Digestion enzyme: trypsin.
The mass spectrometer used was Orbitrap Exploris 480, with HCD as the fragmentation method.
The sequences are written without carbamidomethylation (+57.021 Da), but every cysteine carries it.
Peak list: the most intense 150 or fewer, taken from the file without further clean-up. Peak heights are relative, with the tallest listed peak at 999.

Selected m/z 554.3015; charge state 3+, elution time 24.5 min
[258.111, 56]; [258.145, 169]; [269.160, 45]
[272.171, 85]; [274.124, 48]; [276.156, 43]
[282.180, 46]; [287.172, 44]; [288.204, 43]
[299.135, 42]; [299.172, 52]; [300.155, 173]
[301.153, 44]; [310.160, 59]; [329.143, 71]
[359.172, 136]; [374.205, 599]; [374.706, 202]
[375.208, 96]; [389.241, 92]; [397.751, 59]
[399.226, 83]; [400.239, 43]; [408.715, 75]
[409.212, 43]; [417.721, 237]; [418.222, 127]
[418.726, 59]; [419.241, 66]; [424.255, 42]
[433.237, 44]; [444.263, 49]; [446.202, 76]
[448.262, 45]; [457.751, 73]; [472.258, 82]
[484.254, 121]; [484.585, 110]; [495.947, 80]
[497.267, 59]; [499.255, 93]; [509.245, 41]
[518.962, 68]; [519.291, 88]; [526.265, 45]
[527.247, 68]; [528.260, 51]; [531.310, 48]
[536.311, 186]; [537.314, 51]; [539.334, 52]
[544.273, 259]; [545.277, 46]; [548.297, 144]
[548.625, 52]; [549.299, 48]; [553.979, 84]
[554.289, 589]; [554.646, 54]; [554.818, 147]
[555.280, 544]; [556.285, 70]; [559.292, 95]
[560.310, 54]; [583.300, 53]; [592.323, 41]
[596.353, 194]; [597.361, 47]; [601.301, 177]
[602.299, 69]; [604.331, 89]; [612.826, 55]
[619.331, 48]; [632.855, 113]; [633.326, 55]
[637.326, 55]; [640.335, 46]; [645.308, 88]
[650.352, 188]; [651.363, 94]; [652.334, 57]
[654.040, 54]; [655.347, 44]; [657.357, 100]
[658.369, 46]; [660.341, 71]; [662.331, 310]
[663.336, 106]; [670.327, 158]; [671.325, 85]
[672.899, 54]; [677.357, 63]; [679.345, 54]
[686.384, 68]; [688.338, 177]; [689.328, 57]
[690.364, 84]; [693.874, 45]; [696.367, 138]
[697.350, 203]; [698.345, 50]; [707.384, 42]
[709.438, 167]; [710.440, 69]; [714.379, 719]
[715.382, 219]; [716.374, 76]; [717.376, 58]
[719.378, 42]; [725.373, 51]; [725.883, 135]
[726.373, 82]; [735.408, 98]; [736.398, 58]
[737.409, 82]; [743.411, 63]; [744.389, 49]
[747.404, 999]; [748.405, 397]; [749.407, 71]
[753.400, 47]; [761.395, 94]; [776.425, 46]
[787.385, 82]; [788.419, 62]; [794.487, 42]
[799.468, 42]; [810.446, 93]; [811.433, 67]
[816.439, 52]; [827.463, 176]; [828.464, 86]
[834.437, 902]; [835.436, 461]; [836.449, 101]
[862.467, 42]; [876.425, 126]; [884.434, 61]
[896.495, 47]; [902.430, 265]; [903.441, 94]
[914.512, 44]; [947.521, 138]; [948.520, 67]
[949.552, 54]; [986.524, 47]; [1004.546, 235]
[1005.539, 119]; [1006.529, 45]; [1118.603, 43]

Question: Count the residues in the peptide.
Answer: 15 amino acid residues.

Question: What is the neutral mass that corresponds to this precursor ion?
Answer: 1659.883 Da. Working: subtract the proton mass 1.00728 from the m/z, then multiply by 3.

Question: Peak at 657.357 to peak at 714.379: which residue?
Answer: A residue mass of 57.021, that of glycine (G), matches the observed gap of 57.022.

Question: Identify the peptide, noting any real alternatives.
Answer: SKAEQLGISPNFLEK
Confidence: 0.99

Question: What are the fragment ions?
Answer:
258.111 → internal EQ
258.145 → y2-H2O
269.160 → b3-H2O
276.156 → y2
287.172 → b3
299.135 → internal SPN
299.172 → internal QLG
329.143 → internal AEQ
359.172 → internal PNF
374.205 → y6++
374.706 → y6++ isotope
375.208 → y6++ 2nd isotope
389.241 → y3
408.715 → y7-H2O++
417.721 → y7++
418.222 → y7++ isotope
418.726 → y7++ 2nd isotope
446.202 → internal SPNF
457.751 → b9++
472.258 → internal PNFL
526.265 → b5-H2O
527.247 → b5-NH3
536.311 → y4
537.314 → y4 isotope
544.273 → b5
545.277 → b5 isotope
548.297 → p-H2O+++
548.625 → p-NH3+++
601.301 → internal PNFLE
602.299 → internal PNFLE isotope
633.326 → y5-NH3
640.335 → b6-NH3
650.352 → y5
657.357 → b6
686.384 → a7
696.367 → b7-H2O
697.350 → b7-NH3
714.379 → b7
715.382 → b7 isotope
747.404 → y6
748.405 → y6 isotope
749.407 → y6 2nd isotope
799.468 → a8
827.463 → b8
828.464 → b8 isotope
834.437 → y7
835.436 → y7 isotope
947.521 → y8
948.520 → y8 isotope
986.524 → y9-H2O
1004.546 → y9

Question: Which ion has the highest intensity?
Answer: m/z: 747.404 | Ion: y6 | Description: the last 6 residues (PNFLEK), charge 1+

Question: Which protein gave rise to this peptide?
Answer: Lon protease 2 (lon2, P36774), residues 670 to 684; the same sequence is also encoded elsewhere (other genes: 1).

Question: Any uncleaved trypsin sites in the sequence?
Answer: 1: after K2.